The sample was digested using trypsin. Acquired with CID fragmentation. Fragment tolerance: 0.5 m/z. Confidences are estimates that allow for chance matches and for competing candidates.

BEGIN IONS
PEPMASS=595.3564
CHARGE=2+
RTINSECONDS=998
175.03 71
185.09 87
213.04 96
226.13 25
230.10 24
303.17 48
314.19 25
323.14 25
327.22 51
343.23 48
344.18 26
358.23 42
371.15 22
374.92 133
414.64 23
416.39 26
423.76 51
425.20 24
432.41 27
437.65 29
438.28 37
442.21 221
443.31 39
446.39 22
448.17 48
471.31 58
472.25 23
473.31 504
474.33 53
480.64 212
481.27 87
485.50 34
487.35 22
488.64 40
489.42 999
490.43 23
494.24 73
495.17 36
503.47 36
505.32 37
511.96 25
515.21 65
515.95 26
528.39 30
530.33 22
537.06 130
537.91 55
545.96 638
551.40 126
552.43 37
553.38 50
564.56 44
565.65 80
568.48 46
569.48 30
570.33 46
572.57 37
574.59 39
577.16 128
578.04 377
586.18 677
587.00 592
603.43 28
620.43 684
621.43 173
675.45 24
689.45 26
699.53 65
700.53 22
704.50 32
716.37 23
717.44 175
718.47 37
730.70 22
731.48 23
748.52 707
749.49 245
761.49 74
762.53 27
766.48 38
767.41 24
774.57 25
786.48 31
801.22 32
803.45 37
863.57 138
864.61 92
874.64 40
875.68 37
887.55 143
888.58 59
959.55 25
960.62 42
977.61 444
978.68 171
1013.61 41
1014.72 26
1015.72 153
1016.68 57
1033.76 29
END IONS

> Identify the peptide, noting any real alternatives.
VLNDKFGIKR
Confidence: confident

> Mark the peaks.
| m/z | ion |
|---|---|
| 185.09 | a2 |
| 303.17 | y2 |
| 327.22 | b3 |
| 374.92 | y6++ |
| 416.39 | y3 |
| 425.20 | b4-NH3 |
| 442.21 | b4 |
| 443.31 | b4 13C |
| 473.31 | y4 |
| 474.33 | y4 13C |
| 489.42 | y8++ |
| 537.06 | y9-H2O++ |
| 545.96 | y9++ |
| 553.38 | b5-NH3 |
| 570.33 | b5 |
| 586.18 | precursor-H2O++ |
| 603.43 | y5-NH3 |
| 620.43 | y5 |
| 621.43 | y5 13C |
| 717.44 | b6 |
| 718.47 | b6 13C |
| 731.48 | y6-NH3 |
| 748.52 | y6 |
| 749.49 | y6 13C |
| 863.57 | y7 |
| 864.61 | y7 13C |
| 887.55 | b8 |
| 888.58 | b8 13C |
| 959.55 | y8-H2O |
| 977.61 | y8 |
| 978.68 | y8 13C |
| 1015.72 | b9 |
| 1016.68 | b9 13C |

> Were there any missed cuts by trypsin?
2, namely after K5 and K9.

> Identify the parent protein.
Glyceraldehyde-3-phosphate dehydrogenase 1 (gapA, P09124), residues 163 to 172.

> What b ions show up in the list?
b3, b4, b5, b6, b8 and b9.

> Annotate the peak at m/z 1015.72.
The peak at m/z 1015.72 is assigned to b9, which represents the first 9 residues (VLNDKFGIK), charge 1+.